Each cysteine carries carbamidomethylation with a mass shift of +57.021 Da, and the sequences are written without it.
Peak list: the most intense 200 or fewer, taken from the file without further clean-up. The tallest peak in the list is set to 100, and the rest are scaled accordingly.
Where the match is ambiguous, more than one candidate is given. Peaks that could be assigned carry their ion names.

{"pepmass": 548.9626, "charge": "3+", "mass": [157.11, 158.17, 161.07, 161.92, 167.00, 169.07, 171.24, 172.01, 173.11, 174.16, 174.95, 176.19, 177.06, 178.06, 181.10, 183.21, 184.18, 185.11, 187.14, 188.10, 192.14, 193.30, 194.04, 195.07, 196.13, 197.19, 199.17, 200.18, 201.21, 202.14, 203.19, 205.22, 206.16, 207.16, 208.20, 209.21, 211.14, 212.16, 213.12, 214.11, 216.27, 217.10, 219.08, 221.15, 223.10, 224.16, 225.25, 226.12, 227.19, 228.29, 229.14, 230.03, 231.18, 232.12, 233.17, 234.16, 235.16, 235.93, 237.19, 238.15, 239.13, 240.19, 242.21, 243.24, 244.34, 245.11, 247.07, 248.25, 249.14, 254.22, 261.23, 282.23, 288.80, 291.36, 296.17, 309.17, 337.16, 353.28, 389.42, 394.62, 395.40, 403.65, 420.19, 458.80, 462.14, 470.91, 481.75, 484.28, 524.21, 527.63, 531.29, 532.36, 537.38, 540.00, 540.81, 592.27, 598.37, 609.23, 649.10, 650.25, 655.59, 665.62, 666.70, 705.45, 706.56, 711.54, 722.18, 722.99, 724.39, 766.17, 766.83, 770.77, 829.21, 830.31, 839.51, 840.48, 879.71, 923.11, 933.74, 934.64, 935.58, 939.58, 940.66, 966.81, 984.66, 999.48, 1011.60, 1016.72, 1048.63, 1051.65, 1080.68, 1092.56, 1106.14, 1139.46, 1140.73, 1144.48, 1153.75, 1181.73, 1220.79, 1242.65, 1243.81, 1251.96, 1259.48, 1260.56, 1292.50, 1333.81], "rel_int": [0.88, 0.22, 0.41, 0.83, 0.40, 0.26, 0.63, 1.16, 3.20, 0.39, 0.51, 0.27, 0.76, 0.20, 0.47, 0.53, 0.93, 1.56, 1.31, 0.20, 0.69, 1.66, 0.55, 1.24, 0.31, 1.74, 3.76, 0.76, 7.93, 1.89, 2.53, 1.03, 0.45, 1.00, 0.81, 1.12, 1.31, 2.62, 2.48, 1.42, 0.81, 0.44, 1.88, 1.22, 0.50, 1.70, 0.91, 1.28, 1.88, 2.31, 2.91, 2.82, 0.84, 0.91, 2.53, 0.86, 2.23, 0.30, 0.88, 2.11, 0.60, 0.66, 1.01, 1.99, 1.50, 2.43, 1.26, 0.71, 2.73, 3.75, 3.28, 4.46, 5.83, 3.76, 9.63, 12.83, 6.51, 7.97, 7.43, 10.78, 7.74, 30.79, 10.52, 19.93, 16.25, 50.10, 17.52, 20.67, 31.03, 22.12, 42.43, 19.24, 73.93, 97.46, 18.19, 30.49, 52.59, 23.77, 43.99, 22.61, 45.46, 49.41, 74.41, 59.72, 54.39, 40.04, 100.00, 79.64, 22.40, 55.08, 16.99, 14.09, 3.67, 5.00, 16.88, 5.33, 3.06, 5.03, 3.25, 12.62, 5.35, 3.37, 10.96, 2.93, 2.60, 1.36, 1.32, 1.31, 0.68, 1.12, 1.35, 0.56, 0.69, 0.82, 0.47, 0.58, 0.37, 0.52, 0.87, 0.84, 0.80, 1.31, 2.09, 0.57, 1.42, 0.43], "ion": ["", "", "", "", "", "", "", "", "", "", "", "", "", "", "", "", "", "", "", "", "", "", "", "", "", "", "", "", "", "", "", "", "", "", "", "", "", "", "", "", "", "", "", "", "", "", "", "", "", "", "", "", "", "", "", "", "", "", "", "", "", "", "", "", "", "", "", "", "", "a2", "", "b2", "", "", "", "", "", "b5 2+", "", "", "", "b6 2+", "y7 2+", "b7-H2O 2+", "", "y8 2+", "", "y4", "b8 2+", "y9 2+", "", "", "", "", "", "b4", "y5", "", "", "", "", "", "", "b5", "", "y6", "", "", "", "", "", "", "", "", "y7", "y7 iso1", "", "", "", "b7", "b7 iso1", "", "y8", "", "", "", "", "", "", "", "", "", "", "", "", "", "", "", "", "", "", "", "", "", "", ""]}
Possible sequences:
* R(+10)DYFITQLNDTLK(+8) 0.99
Mods: a heavy SILAC label on R1 and a heavy SILAC label on K13
Monoisotopic mass: 1643.8638 Da
Mass error: +1.3 ppm
Matched intensity: 28%
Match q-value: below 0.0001
Stretches of unproven order: R1-D2, Y3-F4, D10-K13

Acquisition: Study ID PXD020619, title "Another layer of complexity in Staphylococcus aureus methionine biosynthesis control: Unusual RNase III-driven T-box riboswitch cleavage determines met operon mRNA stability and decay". The sample was taken from Staphylococcus aureus subsp. aureus str. Newman. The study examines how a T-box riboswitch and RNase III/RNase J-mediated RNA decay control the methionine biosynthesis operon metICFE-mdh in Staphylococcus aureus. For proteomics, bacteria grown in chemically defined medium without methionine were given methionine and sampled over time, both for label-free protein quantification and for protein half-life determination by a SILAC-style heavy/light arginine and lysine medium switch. Recorded for this sample: strain: Newman; material: cells; medium: chemically defined medium without methionine; treatment: methionine addition after methionine deprivation; dose: 10 mM methionine. Digest: trypsin. Fragments were measured at unit resolution, so match them within 0.5 m/z.